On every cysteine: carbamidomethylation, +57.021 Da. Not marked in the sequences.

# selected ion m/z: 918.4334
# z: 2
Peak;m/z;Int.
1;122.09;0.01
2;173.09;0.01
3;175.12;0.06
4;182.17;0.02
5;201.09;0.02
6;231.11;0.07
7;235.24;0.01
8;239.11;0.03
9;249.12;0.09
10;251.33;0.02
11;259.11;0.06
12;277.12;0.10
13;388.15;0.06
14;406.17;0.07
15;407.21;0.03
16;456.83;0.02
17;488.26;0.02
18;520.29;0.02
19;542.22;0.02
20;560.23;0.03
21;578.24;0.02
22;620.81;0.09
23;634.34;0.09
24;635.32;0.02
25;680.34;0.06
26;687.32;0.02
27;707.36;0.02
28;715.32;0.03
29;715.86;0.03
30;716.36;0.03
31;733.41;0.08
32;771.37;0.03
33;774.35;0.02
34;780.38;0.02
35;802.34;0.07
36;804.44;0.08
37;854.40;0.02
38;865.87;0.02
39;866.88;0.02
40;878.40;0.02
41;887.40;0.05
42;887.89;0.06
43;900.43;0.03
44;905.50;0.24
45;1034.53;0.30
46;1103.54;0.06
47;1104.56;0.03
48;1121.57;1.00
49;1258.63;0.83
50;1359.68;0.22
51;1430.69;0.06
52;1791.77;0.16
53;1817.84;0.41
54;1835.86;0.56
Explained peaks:
ion	m/z
y1 +R	175.12
y3 +MT	407.21
y4 +L	520.29
y5 +N	634.34
y6 +V	733.41
y7 +A	804.44
y8 +T	905.50
y9 +E	1034.53
y10 +S	1121.57
y11 +H	1258.63
y12 +T	1359.68
y12²⁺	680.34
y13²⁺ +A	715.86
y14²⁺ +E	780.38
b2 +EF	277.12
b3 +E	406.17
b5 +AT	578.24
b7 +HS	802.34
y11-H2O²⁺	620.81
y14-H2O²⁺	771.37
b2-H2O	259.11
b3-H2O	388.15
b5-H2O	560.23
a2	249.12
a7	774.35
prec	1835.86
AT internal	173.09
EA internal	201.09
TH internal	239.11
First choice: EFEATHSETAVNLMTR (0.99)
Calculated mass: 1834.8520 Da
Precursor error: +0.2 ppm
Share of listed intensity explained: 78%
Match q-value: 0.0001
Protein match: Uncharacterized protein LOC113494159 isoform X1 (LOC113494159, A0A7E5VIY4)
Neutral mass: 1834.852 Da
Order not fixed by the main ion series: E1-F2, M14-T15

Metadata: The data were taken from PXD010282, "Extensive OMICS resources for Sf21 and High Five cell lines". The study covers Spodoptera frugiperda and Trichoplusia ni. Sample details: strain: High Five; material: cells; extract: tryptic peptides, high pH reversed-phase prefractionated; method: MaxQuant Andromeda peak list, HCD FTMS. Protein digestion was performed with trypsin. Multiply charged fragments may be listed at their singly charged m/z, since the data were charge-deconvoluted.